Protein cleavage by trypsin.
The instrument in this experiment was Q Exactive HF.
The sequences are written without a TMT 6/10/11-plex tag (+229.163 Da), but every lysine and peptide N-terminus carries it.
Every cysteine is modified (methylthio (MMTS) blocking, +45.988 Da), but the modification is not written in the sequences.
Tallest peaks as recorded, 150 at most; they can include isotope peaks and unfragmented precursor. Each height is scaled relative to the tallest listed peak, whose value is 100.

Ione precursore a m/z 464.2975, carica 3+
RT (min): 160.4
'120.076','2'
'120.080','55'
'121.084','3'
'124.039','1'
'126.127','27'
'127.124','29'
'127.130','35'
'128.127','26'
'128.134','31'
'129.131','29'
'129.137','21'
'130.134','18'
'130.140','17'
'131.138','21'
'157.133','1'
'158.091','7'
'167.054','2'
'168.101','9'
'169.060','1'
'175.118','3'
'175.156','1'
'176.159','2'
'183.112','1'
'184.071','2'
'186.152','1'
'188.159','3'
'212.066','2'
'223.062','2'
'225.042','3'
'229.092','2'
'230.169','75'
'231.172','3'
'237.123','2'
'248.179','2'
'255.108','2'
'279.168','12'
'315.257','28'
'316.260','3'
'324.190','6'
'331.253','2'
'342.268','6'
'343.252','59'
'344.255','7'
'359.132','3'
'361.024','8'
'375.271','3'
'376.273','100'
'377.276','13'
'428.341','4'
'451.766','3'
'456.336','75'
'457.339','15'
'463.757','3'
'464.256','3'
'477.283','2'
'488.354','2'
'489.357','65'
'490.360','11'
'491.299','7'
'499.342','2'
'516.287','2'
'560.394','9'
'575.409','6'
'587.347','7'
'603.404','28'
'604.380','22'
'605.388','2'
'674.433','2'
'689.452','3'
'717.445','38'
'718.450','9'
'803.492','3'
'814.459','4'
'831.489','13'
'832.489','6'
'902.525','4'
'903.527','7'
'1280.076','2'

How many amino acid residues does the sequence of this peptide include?
A total of 8 residues.

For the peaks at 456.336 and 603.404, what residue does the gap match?
Gap of 147.068 observed, consistent with residue mass 147.068 for phenylalanine (F).

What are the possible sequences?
{"ILFNNAIK": "99%"}

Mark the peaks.
120.080: immonium F | 121.084: immonium F iso1 | 126.127: reporter | 127.124: reporter | 127.130: reporter | 128.127: reporter | 128.134: reporter | 129.131: reporter | 129.137: reporter | 130.134: reporter | 130.140: reporter | 131.138: reporter | 229.092: NN internal | 230.169: cleaved tag | 231.172: cleaved tag iso1 | 315.257: a1 | 316.260: a1 iso1 | 343.252: b1 | 344.255: b1 iso1 | 376.273: y1 | 377.276: y1 iso1 | 428.341: a2 | 456.336: b2 | 457.339: b2 iso1 | 489.357: y2 | 490.360: y2 iso1 | 560.394: y3 | 575.409: a3 | 603.404: b3 | 674.433: y4 | 689.452: a4 | 717.445: b4 | 718.450: b4 iso1 | 803.492: a5 | 814.459: b5-NH3 | 831.489: b5 | 832.489: b5 iso1 | 902.525: b6

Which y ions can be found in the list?
y1, y2, y3 and y4.

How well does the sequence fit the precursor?
The calculated m/z comes out at 464.2989, for an error of -3.1 ppm.